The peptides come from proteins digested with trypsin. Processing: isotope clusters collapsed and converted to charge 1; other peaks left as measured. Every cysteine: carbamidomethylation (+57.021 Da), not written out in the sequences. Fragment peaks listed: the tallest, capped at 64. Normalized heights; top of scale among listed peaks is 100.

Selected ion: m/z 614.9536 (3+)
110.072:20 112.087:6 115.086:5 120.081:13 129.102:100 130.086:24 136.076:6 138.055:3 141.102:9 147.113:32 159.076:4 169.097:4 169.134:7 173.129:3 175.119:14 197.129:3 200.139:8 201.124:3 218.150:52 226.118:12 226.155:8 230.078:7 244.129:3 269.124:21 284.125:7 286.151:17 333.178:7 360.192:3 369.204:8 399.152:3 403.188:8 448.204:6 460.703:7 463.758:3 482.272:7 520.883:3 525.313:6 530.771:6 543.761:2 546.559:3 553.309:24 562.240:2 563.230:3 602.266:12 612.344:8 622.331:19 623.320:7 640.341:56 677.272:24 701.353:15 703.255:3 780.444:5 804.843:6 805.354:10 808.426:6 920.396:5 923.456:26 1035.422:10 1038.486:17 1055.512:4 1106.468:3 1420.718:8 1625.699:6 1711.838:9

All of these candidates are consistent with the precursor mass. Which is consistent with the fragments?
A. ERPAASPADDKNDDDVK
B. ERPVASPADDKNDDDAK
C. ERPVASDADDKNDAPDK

Answer: B
Looking at matched b and y ions, we get 2 for A, 20 for B and 6 for C.

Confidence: near certain
What each peak is: 112.087 -> imm. R-NH3 | 129.102 -> y1-H2O | 130.086 -> y1-NH3 | 141.102 -> int. PA-CO | 147.113 -> y1 | 159.076 -> int. AS | 169.097 -> int. PA | 169.134 -> int. PV-CO | 197.129 -> int. PV | 200.139 -> y2-H2O | 201.124 -> y2-NH3 | 218.150 -> y2 | 230.078 -> int. ND | 244.129 -> int. DK | 269.124 -> b2-NH3 | 284.125 -> int. PAD | 286.151 -> b2 | 333.178 -> y3 | 360.192 -> b7-H2O²⁺ | 369.204 -> b7²⁺ | 399.152 -> int. PADD | 403.188 -> y7²⁺ | 448.204 -> y4 | 460.703 -> y8²⁺ | 482.272 -> b4 | 525.313 -> a5 | 553.309 -> b5 | 563.230 -> y5 | 612.344 -> a6 | 622.331 -> b6-H2O | 623.320 -> b6-NH3 | 640.341 -> b6 | 677.272 -> y6 | 804.843 -> b15-NH3²⁺ | 808.426 -> b8 | 920.396 -> y8 | 923.456 -> b9 | 1035.422 -> y9 | 1038.486 -> b10 | 1106.468 -> y10 | 1625.699 -> b15